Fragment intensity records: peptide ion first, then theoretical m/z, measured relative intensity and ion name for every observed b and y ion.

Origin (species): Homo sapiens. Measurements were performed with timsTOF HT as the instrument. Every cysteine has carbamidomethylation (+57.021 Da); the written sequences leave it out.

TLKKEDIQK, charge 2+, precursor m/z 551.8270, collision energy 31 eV
471.3289 ... 100 <b4>
632.3250 ... 42 <y5>
715.3985 ... 91 <b6>
760.4199 ... 70 <y6>
828.4825 ... 56 <b7>
956.5411 ... 76 <b8>

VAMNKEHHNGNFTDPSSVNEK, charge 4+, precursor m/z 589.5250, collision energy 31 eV
380.6954 ... 100 <y7++>
390.1983 ... 12 <y3>
489.2667 ... 20 <y4>
576.2988 ... 13 <y5>
616.7831 ... 25 <b11++>
663.3308 ... 28 <y6>
690.3173 ... 28 <b12++>
740.8411 ... 46 <b13++>
760.3835 ... 15 <y7>
773.3500 ... 8 <y14++>
798.3546 ... 19 <b14++>
810.3927 ... 25 <b7>
875.4105 ... 11 <y8>
947.4516 ... 19 <b8>
976.4582 ... 21 <y9>

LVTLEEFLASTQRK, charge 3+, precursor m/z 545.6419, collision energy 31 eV
619.3522 ... 100 <y5>
690.3893 ... 44 <y6>
711.8830 ... 85 <y12++>
950.5418 ... 57 <y8>
1208.6270 ... 76 <y10>

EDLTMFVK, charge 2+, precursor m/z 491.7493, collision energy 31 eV
245.0768 ... 59 <b2>
393.2496 ... 80 <y3>
524.2901 ... 47 <y4>
625.3378 ... 100 <y5>
738.4219 ... 48 <y6>
853.4488 ... 27 <y7>

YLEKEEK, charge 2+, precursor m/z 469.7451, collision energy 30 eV
276.1554 ... 100 <y2>
405.1980 ... 49 <y3>
533.2930 ... 93 <y4>
662.3356 ... 80 <y5>
663.3348 ... 50 <b5>
775.4196 ... 52 <y6>
792.3774 ... 24 <b6>

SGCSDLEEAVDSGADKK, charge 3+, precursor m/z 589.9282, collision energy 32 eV
275.2078 ... 48 <y2>
305.0914 ... 82 <b3>
390.2347 ... 93 <y3>
461.2718 ... 24 <y4>
507.1504 ... 20 <b5>
518.2933 ... 38 <y5>
605.3253 ... 53 <y6>
631.3171 ... 87 <y12++>
688.8306 ... 100 <y13++>
720.3522 ... 49 <y7>
732.3466 ... 51 <y14++>
749.2770 ... 30 <b7>
812.3619 ... 23 <y15++>
819.4207 ... 34 <y8>
878.3196 ... 85 <b8>
890.4578 ... 36 <y9>
949.3568 ... 35 <b9>
1019.5004 ... 34 <y10>
1148.5430 ... 44 <y11>
1261.6271 ... 31 <y12>

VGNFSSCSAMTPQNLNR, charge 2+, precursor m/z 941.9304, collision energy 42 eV
516.2889 ... 65 <y4>
741.4002 ... 31 <y6>
839.3352 ... 100 <b8>
842.4479 ... 22 <y7>
973.4884 ... 22 <y8>
1041.4128 ... 34 <b10>

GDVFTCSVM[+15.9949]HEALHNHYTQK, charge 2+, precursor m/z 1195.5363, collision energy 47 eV
376.2191 ... 70 <y3>
539.2824 ... 88 <y4>
790.3842 ... 100 <y6>
927.4431 ... 28 <y7>
1111.5643 ... 38 <y9>
1240.6069 ... 26 <y10>

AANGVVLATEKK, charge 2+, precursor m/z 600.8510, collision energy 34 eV
275.2078 ... 33 <y2>
314.1459 ... 100 <b4>
404.2504 ... 87 <y3>
505.2980 ... 33 <y4>
576.3351 ... 18 <y5>
625.3668 ... 17 <b7>
689.4192 ... 61 <y6>
788.4876 ... 23 <y7>
797.4516 ... 31 <b9>
887.5560 ... 36 <y8>
944.5775 ... 26 <y9>
1058.6205 ... 34 <y10>

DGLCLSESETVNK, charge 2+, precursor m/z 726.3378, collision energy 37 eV
286.1397 ... 100 <b3>
446.1704 ... 24 <b4>
646.2865 ... 23 <b6>
677.3464 ... 36 <y6>
806.3890 ... 18 <y7>
893.4211 ... 26 <y8>
1006.5051 ... 55 <y9>

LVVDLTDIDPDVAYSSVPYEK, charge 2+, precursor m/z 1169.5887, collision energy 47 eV
312.2282 ... 75 <b3>
427.2551 ... 81 <b4>
536.2715 ... 100 <y4>
540.3392 ... 43 <b5>
635.3399 ... 49 <y5>
641.3868 ... 56 <b6>
722.3719 ... 53 <y6>
756.4138 ... 40 <b7>
809.4039 ... 25 <y7>
869.4979 ... 42 <b8>
972.4673 ... 13 <y8>
984.5248 ... 55 <b9>
1043.5044 ... 24 <y9>
1081.5775 ... 24 <b10>
1196.6045 ... 33 <b11>
1295.6730 ... 17 <b12>
1354.6525 ... 22 <y12>
1366.7101 ... 23 <b13>
1469.6794 ... 25 <y13>
1529.7733 ... 20 <b14>
1616.8054 ... 21 <b15>
1697.7905 ... 31 <y15>

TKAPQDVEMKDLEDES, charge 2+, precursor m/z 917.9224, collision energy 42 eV
526.2984 ... 100 <b5>
641.3253 ... 41 <b6>
1000.4768 ... 89 <b9>
1309.5464 ... 83 <y11>
1534.6577 ... 87 <y13>